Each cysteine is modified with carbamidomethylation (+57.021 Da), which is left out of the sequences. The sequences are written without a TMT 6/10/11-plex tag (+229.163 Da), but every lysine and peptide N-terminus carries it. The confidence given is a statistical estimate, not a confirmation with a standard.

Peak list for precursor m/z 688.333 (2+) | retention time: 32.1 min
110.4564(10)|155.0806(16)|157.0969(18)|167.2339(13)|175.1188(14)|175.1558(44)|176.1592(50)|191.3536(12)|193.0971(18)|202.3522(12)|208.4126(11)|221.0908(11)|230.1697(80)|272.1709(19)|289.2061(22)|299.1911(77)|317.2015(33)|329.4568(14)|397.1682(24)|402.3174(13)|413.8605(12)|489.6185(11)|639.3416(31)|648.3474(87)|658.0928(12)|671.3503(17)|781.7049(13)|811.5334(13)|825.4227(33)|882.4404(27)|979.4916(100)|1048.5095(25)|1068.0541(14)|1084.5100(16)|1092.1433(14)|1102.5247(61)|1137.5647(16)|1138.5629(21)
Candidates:
* S[+79.9663]PGPGPSQSPR 99%
PTMs: phosphorylation on S1
Intensity explained: 33%
Bonds covered: 6 of 10
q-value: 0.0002
Organism: Homo sapiens
Measured neutral mass: 1374.651 Da
Stretches of unproven order: P4-G5, P6-S9
Identified fragments: 979.4916 = y10, 230.1697 = whole tag, 825.4227 = y8, 639.3416 = precursor-H3PO4²⁺, 882.4404 = y9, 397.1682 = b1, 272.1709 = y2, 671.3503 = y6, 175.1188 = y1

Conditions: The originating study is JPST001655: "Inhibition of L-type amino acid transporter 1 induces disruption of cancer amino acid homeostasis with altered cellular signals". Sampled organism(s): Homo sapiens. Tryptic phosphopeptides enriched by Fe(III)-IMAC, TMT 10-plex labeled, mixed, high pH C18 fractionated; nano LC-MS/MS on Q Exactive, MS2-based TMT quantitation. Sample conditions: material: biliary tract cancer cells; strain: KKU-100; time: 30 min; extract: Fe(III)-IMAC phosphopeptide enrichment. Cleavage enzyme: trypsin. Which instrument? Q Exactive.